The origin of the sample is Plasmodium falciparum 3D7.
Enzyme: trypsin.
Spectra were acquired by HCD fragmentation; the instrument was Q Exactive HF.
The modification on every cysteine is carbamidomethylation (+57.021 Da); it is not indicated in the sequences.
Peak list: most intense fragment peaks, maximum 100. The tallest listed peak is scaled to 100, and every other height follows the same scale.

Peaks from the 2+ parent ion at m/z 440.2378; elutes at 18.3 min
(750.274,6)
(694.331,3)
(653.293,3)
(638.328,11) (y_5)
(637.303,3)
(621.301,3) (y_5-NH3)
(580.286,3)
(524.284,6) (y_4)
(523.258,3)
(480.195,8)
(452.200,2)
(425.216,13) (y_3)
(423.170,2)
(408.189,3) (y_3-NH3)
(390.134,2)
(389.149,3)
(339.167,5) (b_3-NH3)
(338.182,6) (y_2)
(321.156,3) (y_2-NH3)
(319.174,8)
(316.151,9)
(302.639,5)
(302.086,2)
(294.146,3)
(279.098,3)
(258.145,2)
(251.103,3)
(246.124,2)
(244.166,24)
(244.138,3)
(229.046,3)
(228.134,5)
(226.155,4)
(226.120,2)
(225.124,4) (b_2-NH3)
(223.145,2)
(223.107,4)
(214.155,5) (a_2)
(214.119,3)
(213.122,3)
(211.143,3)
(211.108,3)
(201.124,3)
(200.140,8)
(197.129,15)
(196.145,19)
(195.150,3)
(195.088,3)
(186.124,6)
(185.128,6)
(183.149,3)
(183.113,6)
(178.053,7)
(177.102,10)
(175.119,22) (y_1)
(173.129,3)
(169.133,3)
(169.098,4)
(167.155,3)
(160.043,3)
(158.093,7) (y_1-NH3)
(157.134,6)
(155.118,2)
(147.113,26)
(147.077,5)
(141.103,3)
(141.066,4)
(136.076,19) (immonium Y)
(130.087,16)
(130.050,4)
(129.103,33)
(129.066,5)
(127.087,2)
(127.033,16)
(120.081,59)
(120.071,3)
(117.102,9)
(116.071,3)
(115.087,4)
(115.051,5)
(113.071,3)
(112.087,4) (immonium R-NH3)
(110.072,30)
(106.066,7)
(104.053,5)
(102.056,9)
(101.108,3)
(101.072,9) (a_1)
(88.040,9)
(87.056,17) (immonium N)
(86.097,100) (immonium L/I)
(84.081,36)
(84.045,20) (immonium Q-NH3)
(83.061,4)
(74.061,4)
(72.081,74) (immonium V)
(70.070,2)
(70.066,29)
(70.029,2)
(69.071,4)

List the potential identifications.
QLNVSYR, probability 0.99

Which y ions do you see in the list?
y1, y2, y3, y4 and y5.

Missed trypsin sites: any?
There are none.

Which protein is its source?
threonine--tRNA ligase (PF3D7_1126000, Q8IIA4), residues 631 to 637.

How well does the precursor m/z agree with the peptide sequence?
Theoretical m/z 440.2378; mass error 0.0 ppm.